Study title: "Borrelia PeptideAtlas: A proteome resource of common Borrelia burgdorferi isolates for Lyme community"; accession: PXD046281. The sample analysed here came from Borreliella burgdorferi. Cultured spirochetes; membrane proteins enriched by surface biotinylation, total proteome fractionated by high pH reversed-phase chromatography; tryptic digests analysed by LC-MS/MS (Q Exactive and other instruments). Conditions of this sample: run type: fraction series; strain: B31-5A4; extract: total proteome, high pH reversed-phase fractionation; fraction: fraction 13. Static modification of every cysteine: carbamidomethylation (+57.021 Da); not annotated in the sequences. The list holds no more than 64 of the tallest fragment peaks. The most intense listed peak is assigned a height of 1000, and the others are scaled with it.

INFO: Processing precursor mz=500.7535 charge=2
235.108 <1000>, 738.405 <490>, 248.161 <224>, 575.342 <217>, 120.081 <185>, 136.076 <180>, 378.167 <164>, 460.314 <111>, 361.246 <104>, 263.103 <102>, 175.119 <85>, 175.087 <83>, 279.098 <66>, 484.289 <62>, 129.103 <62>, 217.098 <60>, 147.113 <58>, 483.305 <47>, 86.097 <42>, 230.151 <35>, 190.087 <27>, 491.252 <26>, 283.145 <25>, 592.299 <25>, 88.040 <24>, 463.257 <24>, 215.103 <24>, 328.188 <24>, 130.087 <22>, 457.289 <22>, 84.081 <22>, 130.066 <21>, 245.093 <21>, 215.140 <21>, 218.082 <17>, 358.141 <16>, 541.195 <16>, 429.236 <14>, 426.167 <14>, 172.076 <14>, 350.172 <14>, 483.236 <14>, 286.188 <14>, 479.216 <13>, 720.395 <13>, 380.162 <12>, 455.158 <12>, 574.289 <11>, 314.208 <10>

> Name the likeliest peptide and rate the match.
1. N(deam)FYDVITK: 0.99

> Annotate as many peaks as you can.
m/z 147.113: y1
m/z 248.161: y2
m/z 361.246: y3
m/z 460.314: y4
m/z 575.342: y5
m/z 738.405: y6
m/z 263.103: b2
m/z 426.167: b3
m/z 541.195: b4
m/z 129.103: y1-H2O
m/z 130.087: y1-NH3
m/z 230.151: y2-H2O
m/z 720.395: y6-H2O
m/z 245.093: b2-H2O
m/z 88.040: a1
m/z 235.108: a2
m/z 215.103: int DV
m/z 215.140: int IT
m/z 279.098: int YD
m/z 314.208: int VIT
m/z 328.188: int DVI
m/z 378.167: int YDV
m/z 429.236: int DVIT
m/z 491.252: int YDVI
m/z 84.081: immonium K-NH3
m/z 86.097: immonium L/I
m/z 120.081: immonium F
m/z 136.076: immonium Y

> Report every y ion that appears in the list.
y1, y2, y3, y4, y5 and y6.

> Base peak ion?
The m/z 235.108 peak is a2, meaning the first 2 residues (NF), charge 1+, minus CO.

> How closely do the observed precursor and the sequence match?
theoretical_mz=500.7529; error=+1.1 ppm.

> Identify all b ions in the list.
b2, b3 and b4.